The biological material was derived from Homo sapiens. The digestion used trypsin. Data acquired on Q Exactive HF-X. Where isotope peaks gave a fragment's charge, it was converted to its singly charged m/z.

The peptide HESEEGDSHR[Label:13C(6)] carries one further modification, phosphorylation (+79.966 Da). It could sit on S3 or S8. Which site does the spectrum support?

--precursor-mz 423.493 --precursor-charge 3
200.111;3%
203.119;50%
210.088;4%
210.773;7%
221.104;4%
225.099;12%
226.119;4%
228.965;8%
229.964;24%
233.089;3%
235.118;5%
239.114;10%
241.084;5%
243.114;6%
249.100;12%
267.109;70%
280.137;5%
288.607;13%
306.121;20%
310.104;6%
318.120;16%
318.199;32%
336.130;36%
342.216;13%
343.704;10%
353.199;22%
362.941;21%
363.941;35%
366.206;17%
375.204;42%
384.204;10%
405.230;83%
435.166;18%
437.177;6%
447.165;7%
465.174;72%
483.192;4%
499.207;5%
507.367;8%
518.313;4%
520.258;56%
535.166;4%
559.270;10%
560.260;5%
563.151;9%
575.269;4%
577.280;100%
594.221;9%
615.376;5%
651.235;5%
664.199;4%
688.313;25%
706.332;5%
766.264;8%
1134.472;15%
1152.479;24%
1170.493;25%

S3, not S8, is consistent with y3 at 405.230, y4 at 520.258 and y5 at 577.280. Modification site S3, peptide HES[Phospho]EEGDSHR[Label:13C(6)].

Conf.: confident
Peak assignments: {"577.280": "y5", "405.230": "y3", "465.174": "b4-H3PO4", "267.109": "b2", "520.258": "y4", "203.119": "y3^2+", "336.130": "b3-H3PO4", "318.199": "y2", "688.313": "y6-H2O", "225.099": "internal SH", "249.100": "b2-H2O", "239.114": "a2", "559.270": "y5-H2O", "563.151": "b4", "594.221": "b5-H3PO4", "766.264": "b7-H3PO4", "651.235": "b6-H3PO4", "280.137": "y5-H2O^2+", "233.089": "b4-H3PO4^2+"}